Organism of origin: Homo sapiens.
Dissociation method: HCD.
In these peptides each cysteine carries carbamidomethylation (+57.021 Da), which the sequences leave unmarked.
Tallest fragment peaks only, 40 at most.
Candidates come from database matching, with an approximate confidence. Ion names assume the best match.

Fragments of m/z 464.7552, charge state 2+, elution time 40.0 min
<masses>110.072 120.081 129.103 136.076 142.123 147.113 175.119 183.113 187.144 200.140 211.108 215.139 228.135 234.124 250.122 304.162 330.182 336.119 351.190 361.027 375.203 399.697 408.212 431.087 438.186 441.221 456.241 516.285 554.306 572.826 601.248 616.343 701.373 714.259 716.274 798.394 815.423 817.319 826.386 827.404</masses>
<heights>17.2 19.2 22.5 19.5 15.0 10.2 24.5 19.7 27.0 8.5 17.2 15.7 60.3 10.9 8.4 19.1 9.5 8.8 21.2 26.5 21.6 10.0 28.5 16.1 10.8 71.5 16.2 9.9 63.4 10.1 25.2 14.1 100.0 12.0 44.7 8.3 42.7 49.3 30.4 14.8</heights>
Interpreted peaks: 175.119 [y1], 304.162 [y2], 441.221 [y3], 554.306 [y4], 701.373 [y5], 351.190 [y5(2+)], 815.423 [y6], 408.212 [y6(2+)], 228.135 [b2], 375.203 [b3], 798.394 [y6-NH3], 399.697 [y6-NH3(2+)], 211.108 [b2-NH3], 200.140 [a2], 456.241 [parent-NH3(2+)], 110.072 [imm(H)], 120.081 [imm(F)]
Proposed peptide: LNFLHER - 99%
Chemical formula: C42H65N13O11; Theoretical neutral mass: 927.4926 Da; Matched intensity: 56%; Backbone bonds with an ion: 6 of 6; Protein: Protein kinase C zeta type (PRKCZ, Q05513); Residues: 364-370; Protein's organism: Homo sapiens